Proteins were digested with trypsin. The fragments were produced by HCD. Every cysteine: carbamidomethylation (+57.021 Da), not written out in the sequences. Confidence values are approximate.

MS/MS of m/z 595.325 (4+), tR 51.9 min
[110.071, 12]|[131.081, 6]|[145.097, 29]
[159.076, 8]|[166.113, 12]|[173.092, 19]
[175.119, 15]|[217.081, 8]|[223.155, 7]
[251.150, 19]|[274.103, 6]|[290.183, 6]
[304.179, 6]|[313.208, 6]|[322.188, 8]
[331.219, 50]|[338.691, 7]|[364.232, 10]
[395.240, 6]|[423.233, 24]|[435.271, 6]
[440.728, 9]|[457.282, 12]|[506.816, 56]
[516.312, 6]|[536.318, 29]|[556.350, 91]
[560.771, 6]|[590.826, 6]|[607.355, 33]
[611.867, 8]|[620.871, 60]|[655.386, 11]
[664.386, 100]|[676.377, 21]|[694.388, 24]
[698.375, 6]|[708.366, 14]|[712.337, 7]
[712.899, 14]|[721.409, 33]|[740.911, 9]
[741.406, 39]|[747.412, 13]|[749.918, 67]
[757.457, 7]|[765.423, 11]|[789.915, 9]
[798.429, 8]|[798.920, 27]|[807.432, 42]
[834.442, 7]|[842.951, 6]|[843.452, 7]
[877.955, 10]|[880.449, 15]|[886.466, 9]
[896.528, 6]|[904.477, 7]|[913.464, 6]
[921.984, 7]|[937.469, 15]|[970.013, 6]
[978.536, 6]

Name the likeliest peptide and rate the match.
TALHLASAN[Deamidated]GNSEVVQLLLDRR, confident, 99%

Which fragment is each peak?
- 664.386: y11(2+)
- 556.350: y9(2+)
- 749.918: y13(2+)
- 620.871: y10(2+)
- 506.816: y8(2+)
- 331.219: y2
- 807.432: y14(2+)
- 741.406: y13-17(2+)
- 607.355: b6
- 721.409: y12(2+)
- 145.097: a2
- 536.318: b5
- 798.920: y14-17(2+)
- 694.388: b7
- 423.233: b4
- 676.377: b7-18
- 251.150: internal LH
- 173.092: b2
- 175.119: y1
- 937.469: b10
- 880.449: b9
- 712.899: y12-17(2+)
- 747.412: b8-18
- 457.282: y7(2+)
- 166.113: y2(2+)
- 110.071: immonium H
- 655.386: y5-17
- 765.423: b8
- 877.955: y16-17(2+)
- 364.232: internal LHL
- 440.728: b9(2+)
- 886.466: y16(2+)
- 740.911: y13-18(2+)
- 159.076: internal AS
- 611.867: y10-18(2+)
- 798.429: y14-18(2+)
- 322.188: internal ALH
- 217.081: internal SE
- 834.442: y15-17(2+)
- 921.984: y17(2+)
- 223.155: internal LH-28
- 843.452: y15(2+) isotope
- 338.691: b7-18(2+)
- 395.240: a4
- 313.208: y2-18
- 560.771: b12-18(2+)
- 978.536: y18(2+)
- 435.271: internal ALHL
- 131.081: internal AS-28
- 274.103: internal SAN[Deamidated]
- 913.464: y17-17(2+)
- 590.826: precursor-18(4+)
- 698.375: y19(3+)
- 896.528: y7-17
- 970.013: y18-17(2+)
- 842.951: y15(2+)
- 304.179: b6(2+)

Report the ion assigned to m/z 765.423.
The signal at m/z 765.423 is annotated b8: the first 8 residues (TALHLASA), charge 1+.

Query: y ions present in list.
y1, y2, y7, y8, y9, y10, y11, y12, y13, y14, y15, y16, y17, y18 and y19.